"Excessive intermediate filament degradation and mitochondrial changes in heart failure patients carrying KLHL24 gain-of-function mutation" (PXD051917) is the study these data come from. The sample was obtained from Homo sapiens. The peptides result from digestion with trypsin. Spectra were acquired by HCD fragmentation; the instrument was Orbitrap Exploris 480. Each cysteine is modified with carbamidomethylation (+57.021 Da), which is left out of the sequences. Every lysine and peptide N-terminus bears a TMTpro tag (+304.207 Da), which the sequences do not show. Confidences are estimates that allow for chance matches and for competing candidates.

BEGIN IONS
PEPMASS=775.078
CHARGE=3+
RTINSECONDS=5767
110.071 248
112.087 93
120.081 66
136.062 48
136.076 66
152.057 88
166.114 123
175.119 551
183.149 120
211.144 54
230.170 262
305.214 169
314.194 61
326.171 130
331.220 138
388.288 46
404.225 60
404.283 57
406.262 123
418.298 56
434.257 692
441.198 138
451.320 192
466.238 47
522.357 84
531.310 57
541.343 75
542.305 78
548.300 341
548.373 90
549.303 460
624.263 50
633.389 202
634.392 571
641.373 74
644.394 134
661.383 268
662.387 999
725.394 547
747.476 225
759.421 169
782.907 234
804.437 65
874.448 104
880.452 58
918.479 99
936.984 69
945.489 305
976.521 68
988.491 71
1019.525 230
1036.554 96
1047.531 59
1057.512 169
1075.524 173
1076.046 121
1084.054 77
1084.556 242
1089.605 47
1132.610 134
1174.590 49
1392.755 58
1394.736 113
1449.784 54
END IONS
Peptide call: EPLDDGGSVITNYVVERR (0.99)
PTMs: only the fixed ones
Bonds covered: 12 of 17
From protein: Titin (TTN, Q8WZ42)
Location: 18259-18276
Taxon: Homo sapiens
Measured neutral mass: 2322.212 Da
Order taken from the database: T11-E16
Fragment assignments:
ion	m/z
y1+	175.119
y2+	331.220
y2++	166.114
y8+	1036.554
y12+	1392.755
y13+	1449.784
y13++	725.394
y14++	782.907
y17++	945.489
b1+	434.257
b2+	531.310
b3+	644.394
b4+	759.421
b5+	874.448
b7+	988.491
b8+	1075.524
b9+	1174.590
y2-NH3+	314.194
y4-NH3+	542.305
y5-NH3+	641.373
y6-NH3+	804.437
y7-NH3+	918.479
y8-NH3+	1019.525
y9-NH3+	1132.610
y17-NH3++	936.984
b8-H2O+	1057.512
a1+	406.262
a8+	1047.531
int. PL-CO	183.149
int. PL	211.144
int. PLD	326.171
int. PLDD	441.198
imm(R-NH3)	112.087
imm(Y)	136.076
intact tag	305.214